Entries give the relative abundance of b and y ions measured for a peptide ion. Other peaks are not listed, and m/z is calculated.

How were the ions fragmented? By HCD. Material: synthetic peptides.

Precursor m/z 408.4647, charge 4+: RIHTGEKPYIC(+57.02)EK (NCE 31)
147.113(254) y1,
204.129(538) b3²⁺,
254.653(121) b4²⁺,
270.192(560) b2,
275.139(24) y4²⁺,
276.155(169) y2,
283.164(90) b5²⁺,
307.175(44) b8³⁺,
347.685(134) b6²⁺,
361.530(39) b9³⁺,
399.224(71) b10³⁺,
405.197(290) y6²⁺,
407.251(646) b3,
408.869(69) y10³⁺,
411.733(154) b7²⁺,
436.186(1000) y3,
452.568(19) b11³⁺,
460.259(63) b8²⁺,
469.244(135) y7²⁺,
492.250(21) y12³⁺,
495.582(64) b12³⁺,
508.299(45) b4,
533.766(45) y8²⁺,
541.791(152) b9²⁺,
549.270(694) y4,
562.276(272) y9²⁺,
565.320(73) b5,
598.333(90) b10²⁺,
612.800(282) y10²⁺,
678.348(47) b11²⁺,
694.363(302) b6,
712.333(386) y5,
809.386(726) y6,
822.458(73) b7,
937.481(71) y7

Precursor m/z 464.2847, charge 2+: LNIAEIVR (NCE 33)
175.119(189) y1,
228.134(713) b2,
274.187(50) y2,
294.179(47) y5²⁺,
341.218(55) b3,
387.271(143) y3,
516.314(528) y4,
587.351(1000) y5,
700.435(749) y6,
814.478(354) y7

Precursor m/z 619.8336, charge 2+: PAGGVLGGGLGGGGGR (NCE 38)
169.097(769) b2,
175.119(393) y1,
226.119(407) b3,
283.140(820) b4,
346.183(58) y4,
382.208(363) b5,
403.205(66) y5,
460.226(161) y6,
495.293(47) b6,
630.332(94) y8,
687.353(236) y9,
744.375(1000) y10,
857.459(761) y11,
956.527(104) y12,
1013.549(87) y13,
1070.570(407) y14,
1141.607(246) y15

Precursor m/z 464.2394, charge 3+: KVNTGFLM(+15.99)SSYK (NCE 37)
147.113(730) y1,
228.171(34) b2,
310.176(792) y2,
342.214(131) b3,
397.208(545) y3,
443.261(52) b4,
484.240(1000) y4,
500.283(614) b5,
631.276(906) y5,
647.351(899) b6,
744.360(320) y6,
760.435(252) b7

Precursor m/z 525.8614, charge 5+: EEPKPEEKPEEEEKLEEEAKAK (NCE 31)
147.113(185) y1,
209.145(270) y4²⁺,
218.150(124) y2,
259.092(157) b2,
338.187(36) y6²⁺,
346.245(80) y3,
349.201(32) y9³⁺,
356.145(109) b3,
392.215(76) y10³⁺,
402.709(43) y7²⁺,
417.282(131) y4,
420.193(26) b7²⁺,
459.251(136) y8²⁺,
484.240(112) b4,
532.767(54) b9²⁺,
546.325(86) y5,
553.609(581) y14³⁺,
581.293(104) b5,
587.819(61) y10²⁺,
639.321(65) y16³⁺,
652.341(42) y11²⁺,
675.367(87) y6,
682.336(73) y17³⁺,
714.686(1000) y18³⁺,
716.862(106) y12²⁺,
781.383(89) y13²⁺,
804.410(78) y7,
829.910(94) y14²⁺,
917.494(44) y8,
958.478(45) y16²⁺

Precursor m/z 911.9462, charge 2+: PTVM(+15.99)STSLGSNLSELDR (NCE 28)
175.119(283) y1,
199.108(251) b2,
290.146(90) y2,
298.176(233) b3,
403.230(158) y3,
445.212(387) b4,
532.244(143) b5,
619.305(235) y5,
633.291(108) b6,
720.323(96) b7,
732.389(86) y6,
812.896(136) y15²⁺,
833.407(94) b8,
846.432(152) y7,
890.429(55) b9,
933.464(209) y8,
990.485(1000) y9,
1103.569(346) y10,
1190.601(494) y11,
1291.620(253) b13,
1291.649(253) y12,
1378.681(469) y13,
1525.716(227) y14,
1624.785(82) y15

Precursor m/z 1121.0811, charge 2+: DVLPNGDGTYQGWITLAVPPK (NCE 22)
215.103(30) b2,
328.187(21) b3,
341.218(261) y3,
440.287(21) y4,
838.540(25) y8,
957.491(1000) y18²⁺,
1014.033(163) y19²⁺,
1081.641(18) y10,
1160.522(19) b11,
1209.699(15) y11,
1372.762(26) y12,
1530.832(17) y14,
1645.858(11) y15,
1702.880(19) y16,
1900.944(78) b18,
1913.976(34) y18

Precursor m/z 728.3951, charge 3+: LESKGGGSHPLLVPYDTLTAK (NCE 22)
147.113(106) y1,
243.134(119) b2,
427.212(170) b9²⁺,
454.740(157) y8²⁺,
532.280(314) b11²⁺,
588.822(380) b12²⁺,
638.356(1000) b13²⁺,
648.356(185) y6,
665.884(402) y12²⁺,
853.416(246) b9,
863.462(165) y17²⁺,
908.472(795) y8,
971.026(261) y19²⁺,
1007.541(175) y9,
1120.625(189) y10

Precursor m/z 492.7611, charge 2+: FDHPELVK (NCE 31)
147.113(1000) y1,
246.181(147) y2,
263.103(122) b2,
359.265(91) y3,
361.713(695) y6²⁺,
400.162(395) b3,
419.227(272) y7²⁺,
585.361(935) y5,
626.257(145) b5,
722.420(129) y6,
739.341(297) b6,
837.446(89) y7,
838.409(338) b7

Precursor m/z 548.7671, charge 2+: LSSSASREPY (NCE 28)
182.081(24) y1,
201.123(369) b2,
279.134(285) y2,
288.155(13) b3,
361.677(19) y6²⁺,
375.187(13) b4,
405.193(25) y7²⁺,
408.177(13) y3,
409.704(15) b8²⁺,
446.225(22) b5,
448.709(86) y8²⁺,
458.230(21) b9²⁺,
492.225(33) y9²⁺,
564.278(71) y4,
651.310(431) y5,
689.358(44) b7,
722.347(370) y6,
809.379(385) y7,
818.400(242) b8,
896.411(1000) y8,
983.443(513) y9